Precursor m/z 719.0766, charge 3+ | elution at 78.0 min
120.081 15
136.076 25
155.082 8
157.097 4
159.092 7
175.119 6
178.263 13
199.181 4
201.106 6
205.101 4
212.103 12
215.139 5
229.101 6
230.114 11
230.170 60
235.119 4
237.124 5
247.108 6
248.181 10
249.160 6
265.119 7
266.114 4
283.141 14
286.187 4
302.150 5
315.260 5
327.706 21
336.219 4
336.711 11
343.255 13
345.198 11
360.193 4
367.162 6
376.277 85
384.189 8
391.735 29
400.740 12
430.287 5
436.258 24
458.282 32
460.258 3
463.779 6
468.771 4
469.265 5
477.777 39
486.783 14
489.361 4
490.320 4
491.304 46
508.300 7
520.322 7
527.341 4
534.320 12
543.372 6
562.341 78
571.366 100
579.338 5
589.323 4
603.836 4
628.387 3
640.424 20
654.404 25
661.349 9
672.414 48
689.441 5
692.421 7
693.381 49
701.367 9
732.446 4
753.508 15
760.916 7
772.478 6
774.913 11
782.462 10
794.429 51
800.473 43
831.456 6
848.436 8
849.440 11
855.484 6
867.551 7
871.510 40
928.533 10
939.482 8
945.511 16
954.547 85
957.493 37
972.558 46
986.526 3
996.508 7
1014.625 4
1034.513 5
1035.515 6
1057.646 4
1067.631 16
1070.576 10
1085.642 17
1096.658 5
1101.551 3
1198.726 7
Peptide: [+229.1629]-DLITQATLLYTMADK[+229.1629] - almost certain
Modified residues: a TMT 6/10/11-plex tag on the N-terminus and a TMT 6/10/11-plex tag on K15
Formula: C91[13C]8H165N19[15N]2O29S
Calculated mass: 2154.2012 Da
Error: +3.1 ppm
Backbone bonds with an ion: 14 of 14
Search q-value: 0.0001
Protein match: RNA polymerase-associated protein CTR9 homolog (Ctr9, G3HYL1)
Location: 108-122
Neutral mass: 2154.208 Da
Residues whose order the peaks leave open: none
Peak annotations: 136.08: immonium Y, 212.10: int TQ-H2O, 215.14: int IT, 230.11: int TQ, 230.17: whole tag, 237.12: int YT-CO, 247.11: int YT-H2O, 265.12: int YT, 345.20: b1, 376.28: y1, 430.29: a2, 458.28: b2, 491.30: y2, 543.37: a3, 562.34: y3, 571.37: b3, 654.40: b4-H2O, 672.41: b4, 693.38: y4, 772.48: a5, 782.46: b5-H2O, 794.43: y5, 800.47: b5, 871.51: b6, 939.48: y6-H2O, 954.55: b7-H2O, 957.49: y6, 972.56: b7, 1057.65: a8, 1067.63: b8-H2O, 1070.58: y7, 1085.64: b8, 1198.73: b9

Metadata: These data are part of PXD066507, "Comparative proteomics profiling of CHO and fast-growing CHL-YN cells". The origin of the sample is Cricetulus griseus. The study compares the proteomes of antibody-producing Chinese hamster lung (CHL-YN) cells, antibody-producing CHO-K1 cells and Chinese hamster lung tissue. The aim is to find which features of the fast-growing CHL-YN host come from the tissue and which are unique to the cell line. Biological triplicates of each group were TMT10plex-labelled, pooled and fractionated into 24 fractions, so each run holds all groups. Conditions of this sample: tmt channels: CHO-K1-IgG cells, CHL-YN-IgG cells, lung tissue (triplicates); fraction: 24. enzyme=trypsin. Fragment spectra were generated by HCD and measured on Orbitrap Fusion Lumos.